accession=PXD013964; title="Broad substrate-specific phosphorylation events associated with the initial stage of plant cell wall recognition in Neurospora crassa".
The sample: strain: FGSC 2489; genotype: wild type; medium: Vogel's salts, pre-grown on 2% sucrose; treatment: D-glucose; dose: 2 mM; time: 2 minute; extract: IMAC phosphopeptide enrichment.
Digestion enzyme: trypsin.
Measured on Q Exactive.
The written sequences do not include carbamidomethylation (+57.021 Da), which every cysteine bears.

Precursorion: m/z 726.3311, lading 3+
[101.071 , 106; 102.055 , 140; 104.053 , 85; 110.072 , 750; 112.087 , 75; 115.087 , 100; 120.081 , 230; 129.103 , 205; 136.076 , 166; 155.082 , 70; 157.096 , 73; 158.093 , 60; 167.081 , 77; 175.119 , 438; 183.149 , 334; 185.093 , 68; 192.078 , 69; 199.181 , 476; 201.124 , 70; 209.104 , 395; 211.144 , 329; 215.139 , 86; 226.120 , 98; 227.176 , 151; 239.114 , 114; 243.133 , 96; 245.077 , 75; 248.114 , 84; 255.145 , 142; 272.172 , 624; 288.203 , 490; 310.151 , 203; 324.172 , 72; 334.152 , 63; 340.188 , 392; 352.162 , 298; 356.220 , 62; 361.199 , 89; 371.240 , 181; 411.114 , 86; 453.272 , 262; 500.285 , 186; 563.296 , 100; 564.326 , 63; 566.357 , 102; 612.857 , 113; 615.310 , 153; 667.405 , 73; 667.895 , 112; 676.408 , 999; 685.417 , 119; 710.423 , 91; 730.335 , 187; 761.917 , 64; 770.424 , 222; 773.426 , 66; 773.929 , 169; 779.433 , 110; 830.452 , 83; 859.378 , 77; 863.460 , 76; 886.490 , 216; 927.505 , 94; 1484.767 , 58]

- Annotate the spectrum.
  y1: 175.119
y2: 272.172
y3: 371.240
y4: 500.285
y5: 615.310
y6: 730.335
y7: 859.378
b2: 227.176
b5: 566.357
y1-NH3: 158.093
y2-NH3: 255.145
a2: 199.181
internal PLE: 340.188
internal LEL: 356.220
internal LPLE: 453.272
immonium E: 102.055
immonium R-NH3: 112.087

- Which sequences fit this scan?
  LLPLELLES[Phospho]DDEDDEVPR (0.90)